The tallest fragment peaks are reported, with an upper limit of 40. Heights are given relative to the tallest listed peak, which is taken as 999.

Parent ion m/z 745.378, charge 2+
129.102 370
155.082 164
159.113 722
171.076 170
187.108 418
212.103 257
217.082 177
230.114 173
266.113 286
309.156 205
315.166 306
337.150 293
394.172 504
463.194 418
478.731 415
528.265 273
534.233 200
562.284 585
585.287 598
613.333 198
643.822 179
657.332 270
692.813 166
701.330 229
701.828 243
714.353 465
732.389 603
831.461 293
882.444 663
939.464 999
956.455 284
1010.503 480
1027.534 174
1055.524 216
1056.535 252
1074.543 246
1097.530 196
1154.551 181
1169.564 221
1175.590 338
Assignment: SVQTNEVGLKQADT (strong, 90%)
Mods: none
Chemical formula: C61H104N18O25
Share of listed intensity explained: 29%
From protein: Carbamoyl-phosphate synthase [ammonia], mitochondrial (CPS1, P31327)
Position in protein: 468-481
Organism: Homo sapiens
Neutral mass: 1488.741 Da
Order not shown by the fragments: S1-V2, N5-E6, G8-L9, K10-T14
Peak labels: 159.11 [a2], 187.11 [b2], 217.08 [y2-H2O], 315.17 [b3], 562.28 [y5], 732.39 [y7], 831.46 [y8], 1056.54 [y10-H2O], 1074.54 [y10], 1175.59 [y11]

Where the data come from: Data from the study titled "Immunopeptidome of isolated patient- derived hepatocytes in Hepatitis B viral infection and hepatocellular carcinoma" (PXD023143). The sample was prepared from Homo sapiens. Conditions of this sample: extract: HLA-I bound peptides (immunoprecipitation). Keep in mind that nobody digested this sample with a protease before measuring it. Instrument: Orbitrap Fusion Lumos, HCD.